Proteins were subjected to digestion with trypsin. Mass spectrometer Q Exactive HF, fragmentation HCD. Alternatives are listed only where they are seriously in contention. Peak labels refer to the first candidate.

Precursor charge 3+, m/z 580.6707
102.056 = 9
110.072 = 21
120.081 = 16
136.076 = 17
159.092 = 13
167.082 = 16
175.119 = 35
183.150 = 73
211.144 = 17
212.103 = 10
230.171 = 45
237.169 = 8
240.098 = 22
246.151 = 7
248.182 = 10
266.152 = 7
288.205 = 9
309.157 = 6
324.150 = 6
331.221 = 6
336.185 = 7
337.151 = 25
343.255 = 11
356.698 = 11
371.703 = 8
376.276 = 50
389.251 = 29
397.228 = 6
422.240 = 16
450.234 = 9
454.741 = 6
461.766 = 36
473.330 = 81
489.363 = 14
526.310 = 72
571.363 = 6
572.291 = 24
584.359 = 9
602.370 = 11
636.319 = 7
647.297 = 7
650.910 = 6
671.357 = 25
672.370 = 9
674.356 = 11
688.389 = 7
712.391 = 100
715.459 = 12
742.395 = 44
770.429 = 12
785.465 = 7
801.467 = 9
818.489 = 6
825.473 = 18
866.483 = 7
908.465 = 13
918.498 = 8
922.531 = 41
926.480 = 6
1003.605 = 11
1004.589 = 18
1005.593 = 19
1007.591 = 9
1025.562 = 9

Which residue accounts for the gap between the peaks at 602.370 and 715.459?
A difference of 113.089 is observed; it matches leucine or isoleucine (L/I), residue mass 113.084.

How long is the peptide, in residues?
Its length is 12 residues.

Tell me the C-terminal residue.
Lysine, written K.

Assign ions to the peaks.
376.276 is y1 +K(+229.16), 473.330 is y2 +P, 237.169 is y2^2, 602.370 is y3 +E, 715.459 is y4 +L, 331.221 is b1 +(+229.16)-T, 671.357 is b4 +PNE, 742.395 is b5 +A, 926.480 is b7 +PS, 1025.562 is b8 +V, 584.359 is y3-18, 908.465 is b7-18, 102.056 is E immonium, 230.171 is intact tag

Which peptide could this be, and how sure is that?
(+229.16)-TPNEAPSVLEPK(+229.16)
Reliability: 99%
Other contenders: none in contention

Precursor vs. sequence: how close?
The calculated value is m/z 580.6696, and the resulting error is +1.8 ppm.